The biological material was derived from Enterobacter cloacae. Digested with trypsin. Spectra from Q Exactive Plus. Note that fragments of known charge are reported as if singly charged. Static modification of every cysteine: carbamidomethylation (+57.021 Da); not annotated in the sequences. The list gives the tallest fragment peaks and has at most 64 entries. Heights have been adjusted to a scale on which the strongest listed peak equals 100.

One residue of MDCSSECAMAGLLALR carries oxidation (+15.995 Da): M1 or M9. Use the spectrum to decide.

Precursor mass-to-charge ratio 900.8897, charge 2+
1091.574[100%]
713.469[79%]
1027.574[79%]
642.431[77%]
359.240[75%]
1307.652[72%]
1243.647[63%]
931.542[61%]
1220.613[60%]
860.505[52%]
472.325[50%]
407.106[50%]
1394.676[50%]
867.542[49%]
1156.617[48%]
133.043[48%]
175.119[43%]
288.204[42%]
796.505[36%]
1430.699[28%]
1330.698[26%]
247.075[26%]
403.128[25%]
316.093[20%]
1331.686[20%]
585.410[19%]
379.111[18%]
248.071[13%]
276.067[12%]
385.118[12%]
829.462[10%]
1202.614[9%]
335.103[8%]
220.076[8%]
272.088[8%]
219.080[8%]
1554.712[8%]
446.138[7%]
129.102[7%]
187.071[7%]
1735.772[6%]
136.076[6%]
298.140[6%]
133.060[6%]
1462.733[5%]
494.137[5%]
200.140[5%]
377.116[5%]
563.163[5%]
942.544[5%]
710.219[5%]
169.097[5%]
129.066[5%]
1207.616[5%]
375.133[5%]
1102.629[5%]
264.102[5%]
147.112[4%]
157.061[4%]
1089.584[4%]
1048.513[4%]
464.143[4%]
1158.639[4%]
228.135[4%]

Modified at M9: MDCSSECAM[Oxidation]AGLLALR. M9 accounts for y9 at 931.542, y10 at 1091.574 and y12 at 1307.652, which M1 cannot do.

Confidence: 99%
Ion assignments:
- int. AG, 129.07
- imm C(cam), 133.04
- y1, 175.12
- a2, 219.08
- int. CS-CO, 220.08
- b2, 247.08
- int. CS, 248.07
- int. DC, 276.07
- y2, 288.20
- int. CSS, 335.10
- y3, 359.24
- int. SEC, 377.12
- a3, 379.11
- b3, 407.11
- int. CSSE, 464.14
- y4, 472.33
- b4, 494.14
- b5-H2O, 563.16
- y5, 585.41
- y6, 642.43
- b6, 710.22
- y7, 713.47
- y8-CH4SO, 796.51
- y8, 860.51
- y9-CH4SO, 867.54
- y9, 931.54
- y10-CH4SO, 1027.57
- y10, 1091.57
- y11-CH4SO, 1156.62
- y11-H2O, 1202.61
- y11, 1220.61
- y12-CH4SO, 1243.65
- y12, 1307.65
- y13-CH4SO, 1330.70
- y13-CH4SO M+1, 1331.69
- y13, 1394.68
- y14, 1554.71